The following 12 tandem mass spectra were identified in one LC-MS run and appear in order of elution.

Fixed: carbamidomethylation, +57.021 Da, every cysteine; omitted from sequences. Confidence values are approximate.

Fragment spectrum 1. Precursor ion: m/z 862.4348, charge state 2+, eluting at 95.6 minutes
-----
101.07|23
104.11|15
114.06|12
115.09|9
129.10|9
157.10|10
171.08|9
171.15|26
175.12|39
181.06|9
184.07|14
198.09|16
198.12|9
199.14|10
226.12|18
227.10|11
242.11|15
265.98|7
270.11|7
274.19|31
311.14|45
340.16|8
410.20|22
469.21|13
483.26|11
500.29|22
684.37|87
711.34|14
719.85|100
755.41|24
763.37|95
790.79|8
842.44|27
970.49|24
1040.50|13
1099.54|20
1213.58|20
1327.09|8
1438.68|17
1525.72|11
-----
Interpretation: VVSPQNEQSAPSPEVR (99%)
From protein: Fibronectin type III domain containing protein (Bm4801, A0A4E9F3V9)
Protein's organism: Brugia malayi
Order taken from the database: P4-Q5, P11-S12, P13-E14
Fragment annotation: 101.07 [immonium Q] | 171.15 [a(2)] | 175.12 [y(1)] | 198.12 [internal PQ-CO] | 199.14 [b(2)] | 226.12 [internal PQ] | 227.10 [internal PE] | 274.19 [y(2)] | 340.16 [internal PQN] | 469.21 [internal PQNE] | 483.26 [y(4)-NH3] | 500.29 [y(4)] | 684.37 [y(6)] | 711.34 [y(13)-NH3^2] | 719.85 [y(13)^2] | 755.41 [y(7)] | 763.37 [y(14)^2] | 842.44 [y(8)] | 970.49 [y(9)] | 1040.50 [b(10)] | 1099.54 [y(10)] | 1213.58 [y(11)] | 1438.68 [y(13)] | 1525.72 [y(14)]

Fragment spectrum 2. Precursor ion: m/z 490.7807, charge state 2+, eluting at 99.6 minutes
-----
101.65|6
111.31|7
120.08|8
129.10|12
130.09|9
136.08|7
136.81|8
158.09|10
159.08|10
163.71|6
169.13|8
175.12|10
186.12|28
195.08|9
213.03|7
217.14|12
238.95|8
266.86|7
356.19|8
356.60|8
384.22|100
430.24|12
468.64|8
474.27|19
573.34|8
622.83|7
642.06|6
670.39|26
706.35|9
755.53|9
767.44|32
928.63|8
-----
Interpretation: NVPPVTPTR (99%)
Order taken from the database: N1-V2, T6-T8
Fragment annotation: 158.09 [y(1)-NH3] | 175.12 [y(1)] | 186.12 [a(2)] | 356.19 [y(3)-NH3] | 384.22 [y(7)^2] | 474.27 [y(4)] | 573.34 [y(5)] | 670.39 [y(6)] | 767.44 [y(7)]

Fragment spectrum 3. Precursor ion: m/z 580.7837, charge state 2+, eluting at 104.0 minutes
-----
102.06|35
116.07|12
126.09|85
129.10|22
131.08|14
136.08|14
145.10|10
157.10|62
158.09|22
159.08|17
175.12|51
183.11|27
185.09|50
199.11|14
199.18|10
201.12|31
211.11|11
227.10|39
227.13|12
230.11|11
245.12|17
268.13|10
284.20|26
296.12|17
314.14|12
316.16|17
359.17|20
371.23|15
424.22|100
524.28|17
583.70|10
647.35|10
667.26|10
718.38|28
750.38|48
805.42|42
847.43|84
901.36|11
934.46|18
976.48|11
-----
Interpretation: SPEPPEYSVR (99%)
From protein: MICOS complex subunit (Bma-moma-1, A0A0J9Y090)
Protein's organism: Brugia malayi
Order taken from the database: S1-P2, P5-E6, Y7-V9
Fragment annotation: 102.06 [immonium E] | 136.08 [immonium Y] | 157.10 [a(2)] | 158.09 [y(1)-NH3] | 175.12 [y(1)] | 185.09 [b(2)] | 199.11 [internal PE-CO] | 227.10 [internal PE] | 296.12 [b(3)-H2O] | 314.14 [b(3)] | 424.22 [y(7)^2] | 524.28 [y(4)] | 750.38 [y(6)] | 847.43 [y(7)] | 976.48 [y(8)]

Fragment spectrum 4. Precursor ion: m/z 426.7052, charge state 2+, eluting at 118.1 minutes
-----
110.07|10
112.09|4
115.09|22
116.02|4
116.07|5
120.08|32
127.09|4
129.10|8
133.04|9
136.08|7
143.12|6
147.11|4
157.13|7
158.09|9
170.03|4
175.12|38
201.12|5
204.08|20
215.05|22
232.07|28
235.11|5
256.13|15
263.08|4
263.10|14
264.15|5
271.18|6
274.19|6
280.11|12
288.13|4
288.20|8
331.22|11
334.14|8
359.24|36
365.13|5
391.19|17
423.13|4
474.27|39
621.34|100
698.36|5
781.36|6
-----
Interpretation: ACFDAIR (99%)
From protein: Isocitrate dehydrogenase [NAD] subunit, mitochondrial (bma-idha-1, A0A0K0IYX3)
Protein's organism: Brugia malayi
Order taken from the database: none
Fragment annotation: 112.09 [immonium R-NH3] | 120.08 [immonium F] | 133.04 [immonium C(cam)] | 158.09 [y(1)-NH3] | 175.12 [y(1)] | 204.08 [a(2)] | 232.07 [b(2)] | 235.11 [internal FD-CO] | 263.10 [internal FD] | 271.18 [y(2)-NH3] | 288.20 [y(2)] | 334.14 [internal FDA] | 359.24 [y(3)] | 391.19 [y(6)^2] | 423.13 [internal CFD] | 474.27 [y(4)] | 621.34 [y(5)] | 781.36 [y(6)]

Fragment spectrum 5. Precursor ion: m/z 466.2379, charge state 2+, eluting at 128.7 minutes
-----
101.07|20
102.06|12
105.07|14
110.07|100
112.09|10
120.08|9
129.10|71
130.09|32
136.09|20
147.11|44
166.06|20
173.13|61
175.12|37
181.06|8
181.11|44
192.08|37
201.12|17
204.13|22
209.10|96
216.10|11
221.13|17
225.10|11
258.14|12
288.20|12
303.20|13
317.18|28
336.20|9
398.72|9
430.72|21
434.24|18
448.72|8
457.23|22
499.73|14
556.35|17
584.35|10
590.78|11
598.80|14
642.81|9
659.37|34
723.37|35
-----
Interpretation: AHSSM[+15.9949]VGVK (99%)
From protein: Phosphoglycerate kinase (bma-pgk-1, A0A0H5S3P5)
Protein's organism: Brugia malayi
Order taken from the database: S3-V6, G7-V8
Fragment annotation: 110.07 [immonium H] | 129.10 [y(1)-H2O] | 130.09 [y(1)-NH3] | 147.11 [y(1)] | 181.11 [a(2)] | 209.10 [b(2)] | 225.10 [internal HS] | 303.20 [y(3)] | 398.72 [y(8)-CH4SO^2] | 430.72 [y(8)^2] | 434.24 [precursor-CH4SO^2] | 457.23 [precursor-H2O^2] | 659.37 [y(7)-CH4SO] | 723.37 [y(7)]

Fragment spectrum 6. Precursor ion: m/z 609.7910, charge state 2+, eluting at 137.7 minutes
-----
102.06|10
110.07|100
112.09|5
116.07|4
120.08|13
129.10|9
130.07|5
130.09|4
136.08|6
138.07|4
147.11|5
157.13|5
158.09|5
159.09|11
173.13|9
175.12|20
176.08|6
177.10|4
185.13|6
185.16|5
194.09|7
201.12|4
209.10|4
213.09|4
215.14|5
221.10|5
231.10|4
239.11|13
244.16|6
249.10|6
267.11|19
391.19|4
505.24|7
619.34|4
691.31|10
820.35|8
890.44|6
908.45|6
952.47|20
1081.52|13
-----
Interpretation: HEGFETLTER (90%)
From protein: Uncharacterized protein (Bm10580, A0A4E9FPS8)
Protein's organism: Brugia malayi
Order taken from the database: G3-E5, T6-E9
Fragment annotation: 102.06 [immonium E] | 110.07 [immonium H] | 112.09 [immonium R-NH3] | 120.08 [immonium F] | 158.09 [y(1)-NH3] | 175.12 [y(1)] | 213.09 [internal ET-H2O] | 215.14 [internal TL] | 231.10 [internal ET] | 239.11 [a(2)] | 249.10 [b(2)-H2O] | 267.11 [b(2)] | 619.34 [y(5)] | 952.47 [y(8)] | 1081.52 [y(9)]

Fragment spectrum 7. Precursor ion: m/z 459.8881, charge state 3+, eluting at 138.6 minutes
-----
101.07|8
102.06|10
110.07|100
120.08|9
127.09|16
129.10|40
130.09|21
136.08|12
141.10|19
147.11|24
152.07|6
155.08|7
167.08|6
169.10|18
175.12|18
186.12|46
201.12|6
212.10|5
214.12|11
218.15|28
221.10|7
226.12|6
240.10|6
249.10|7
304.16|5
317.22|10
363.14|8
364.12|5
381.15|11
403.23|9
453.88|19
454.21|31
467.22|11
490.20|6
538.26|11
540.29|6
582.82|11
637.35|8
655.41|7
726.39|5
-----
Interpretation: QEQEHSVHVER (99%)
From protein: BMA-MYO-3 (Bma-myo-3, A0A1P6BIP7)
Protein's organism: Brugia malayi
Order taken from the database: Q1-H5, S6-V7
Fragment annotation: 101.07 [a(1)] | 102.06 [immonium E] | 110.07 [immonium H] | 175.12 [y(1)] | 240.10 [b(2)-H2O] | 304.16 [y(2)] | 403.23 [y(3)] | 453.88 [precursor-H2O^3] | 454.21 [precursor-NH3^3] | 540.29 [y(4)] | 726.39 [y(6)]

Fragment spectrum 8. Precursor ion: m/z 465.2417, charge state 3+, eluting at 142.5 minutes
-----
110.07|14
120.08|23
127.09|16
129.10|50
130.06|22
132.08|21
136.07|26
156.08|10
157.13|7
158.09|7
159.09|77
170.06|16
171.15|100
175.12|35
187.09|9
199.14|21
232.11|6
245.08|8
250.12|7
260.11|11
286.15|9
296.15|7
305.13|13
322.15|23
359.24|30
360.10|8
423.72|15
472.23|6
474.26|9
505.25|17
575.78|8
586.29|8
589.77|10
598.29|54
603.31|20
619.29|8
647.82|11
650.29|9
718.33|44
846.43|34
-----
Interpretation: VVWYKDEDAIR (99%)
From protein: Bm3485 (Bm3485, A0A0H5SAF4)
Protein's organism: Brugia malayi
Order taken from the database: A9-I10
Fragment annotation: 136.07 [immonium Y] | 158.09 [y(1)-NH3] | 159.09 [immonium W] | 171.15 [a(2)] | 175.12 [y(1)] | 199.14 [b(2)] | 245.08 [internal DE] | 286.15 [internal VW] | 359.24 [y(3)] | 360.10 [internal DED] | 423.72 [y(7)^2] | 474.26 [y(4)] | 505.25 [y(8)^2] | 589.77 [y(9)-NH3^2] | 598.29 [y(9)^2] | 603.31 [y(5)] | 647.82 [y(10)^2] | 718.33 [y(6)] | 846.43 [y(7)]

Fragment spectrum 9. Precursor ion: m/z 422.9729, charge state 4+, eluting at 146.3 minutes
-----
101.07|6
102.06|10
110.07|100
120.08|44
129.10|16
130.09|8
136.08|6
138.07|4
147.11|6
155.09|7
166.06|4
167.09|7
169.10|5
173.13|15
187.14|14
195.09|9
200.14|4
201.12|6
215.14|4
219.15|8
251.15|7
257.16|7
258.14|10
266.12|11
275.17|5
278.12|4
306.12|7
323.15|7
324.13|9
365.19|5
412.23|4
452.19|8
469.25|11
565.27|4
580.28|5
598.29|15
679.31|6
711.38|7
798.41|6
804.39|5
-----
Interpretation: VNLHQGELSIEGHQK (99%)
From protein: Bm8691 (Bm8691, A0A1P6CGT9)
Protein's organism: Brugia malayi
Order taken from the database: V1-L8
Fragment annotation: 101.07 [immonium Q] | 102.06 [immonium E] | 110.07 [immonium H] | 129.10 [y(1)-H2O] | 130.09 [y(1)-NH3] | 147.11 [y(1)] | 167.09 [internal GH-CO] | 173.13 [internal LS-CO] | 195.09 [internal GH] | 201.12 [internal LS] | 251.15 [internal LH] | 257.16 [y(2)-H2O] | 258.14 [y(2)-NH3] | 266.12 [internal HQ] | 275.17 [y(2)] | 306.12 [internal EGH-H2O] | 323.15 [internal HQG] | 324.13 [internal EGH] | 365.19 [internal NLH] | 412.23 [y(3)] | 452.19 [internal HQGE] | 469.25 [y(4)] | 580.28 [y(5)-H2O] | 598.29 [y(5)] | 711.38 [y(6)] | 798.41 [y(7)]

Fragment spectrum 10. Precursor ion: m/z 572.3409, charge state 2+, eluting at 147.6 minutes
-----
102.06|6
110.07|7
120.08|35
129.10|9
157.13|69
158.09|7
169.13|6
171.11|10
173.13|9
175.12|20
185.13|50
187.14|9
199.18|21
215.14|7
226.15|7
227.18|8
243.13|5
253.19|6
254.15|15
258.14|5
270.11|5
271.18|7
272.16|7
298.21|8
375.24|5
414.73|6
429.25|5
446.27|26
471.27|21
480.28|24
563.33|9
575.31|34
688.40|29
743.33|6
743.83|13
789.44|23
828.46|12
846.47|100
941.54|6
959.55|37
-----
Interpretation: ALIGTIEASIR (99%)
From protein: BMA-TLN-1, isoform a (bma-tln-1, A0A0J9Y905)
Protein's organism: Brugia malayi
Order taken from the database: A1-L2, S9-I10
Fragment annotation: 102.06 [immonium E] | 157.13 [a(2)] | 158.09 [y(1)-NH3] | 171.11 [internal IG] | 175.12 [y(1)] | 185.13 [b(2)] | 187.14 [internal TI-CO] | 199.18 [internal LI-CO] | 215.14 [internal TI] | 227.18 [internal LI] | 243.13 [internal IE] | 254.15 [internal IGT-H2O] | 271.18 [y(2)-NH3] | 272.16 [internal IGT] | 298.21 [b(3)] | 375.24 [y(3)] | 414.73 [y(8)-H2O^2] | 429.25 [y(4)-NH3] | 446.27 [y(4)] | 471.27 [y(9)-H2O^2] | 480.28 [y(9)^2] | 563.33 [precursor-H2O^2] | 575.31 [y(5)] | 688.40 [y(6)] | 789.44 [y(7)] | 828.46 [y(8)-H2O] | 846.47 [y(8)] | 941.54 [y(9)-H2O] | 959.55 [y(9)]

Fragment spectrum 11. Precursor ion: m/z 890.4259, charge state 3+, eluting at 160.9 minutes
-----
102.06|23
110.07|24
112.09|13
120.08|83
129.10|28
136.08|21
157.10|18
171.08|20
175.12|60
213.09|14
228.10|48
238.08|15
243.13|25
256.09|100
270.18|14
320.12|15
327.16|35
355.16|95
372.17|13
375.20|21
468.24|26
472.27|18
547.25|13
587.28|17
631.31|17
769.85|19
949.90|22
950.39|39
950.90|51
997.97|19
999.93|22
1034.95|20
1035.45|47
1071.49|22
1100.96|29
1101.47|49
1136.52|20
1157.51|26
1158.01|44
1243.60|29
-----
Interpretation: GVLEEFGDLNTNHPNCVLLGDAER (90%)
Order taken from the database: G1-V2, G7-H13, P14-L19, G20-D21, A22-E23
Fragment annotation: 102.06 [immonium E] | 110.07 [immonium H] | 112.09 [immonium R-NH3] | 120.08 [immonium F] | 129.10 [a(2)] | 157.10 [b(2)] | 175.12 [y(1)] | 270.18 [b(3)] | 320.12 [internal FGD] | 372.17 [internal LEE] | 375.20 [y(3)] | 547.25 [y(5)] | 997.97 [y(18)^2] | 1071.49 [y(19)^2] | 1243.60 [y(11)]

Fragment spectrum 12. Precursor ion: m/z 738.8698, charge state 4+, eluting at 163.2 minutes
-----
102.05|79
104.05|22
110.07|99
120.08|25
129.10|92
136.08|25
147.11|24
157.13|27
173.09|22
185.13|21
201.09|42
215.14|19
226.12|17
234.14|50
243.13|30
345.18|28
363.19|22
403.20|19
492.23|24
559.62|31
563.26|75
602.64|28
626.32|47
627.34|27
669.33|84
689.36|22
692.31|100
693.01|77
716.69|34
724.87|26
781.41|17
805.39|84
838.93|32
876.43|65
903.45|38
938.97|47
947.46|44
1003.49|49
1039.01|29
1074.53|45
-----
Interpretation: RLEVEKDELQHALDEAEAALEAEESK (99%)
Order taken from the database: R1-E5, K6-H11
Fragment annotation: 102.05 [immonium E] | 110.07 [immonium H] | 129.10 [y(1)-H2O] | 147.11 [y(1)] | 157.13 [internal AL-CO] | 173.09 [y(3)-H2O^2] | 185.13 [internal AL] | 201.09 [internal EA] | 215.14 [internal LE-CO] | 234.14 [y(2)] | 243.13 [internal LE] | 345.18 [y(3)-H2O] | 363.19 [y(3)] | 403.20 [y(7)^2] | 492.23 [y(4)] | 559.62 [b(14)^3] | 563.26 [y(5)] | 602.64 [b(15)^3] | 626.32 [b(16)^3] | 627.34 [b(5)] | 669.33 [b(17)^3] | 689.36 [b(11)^2] | 692.31 [y(6)] | 693.01 [b(18)^3] | 716.69 [b(19)^3] | 724.87 [b(12)^2] | 781.41 [b(13)^2] | 805.39 [y(7)] | 838.93 [b(14)^2] | 876.43 [y(8)] | 903.45 [b(15)^2] | 938.97 [b(16)^2] | 947.46 [y(9)] | 1003.49 [b(17)^2] | 1039.01 [b(18)^2] | 1074.53 [b(19)^2]

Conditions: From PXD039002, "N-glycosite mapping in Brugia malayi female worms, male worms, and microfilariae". In terms of species, the sample is from Brugia malayi. Sample details: material: whole worms; time: adult male; treatment: PNGase F deglycosylation in 18O water; extract: total tryptic peptides (no enrichment). Proteins were cut into peptides with trypsin. Which instrument? Q Exactive.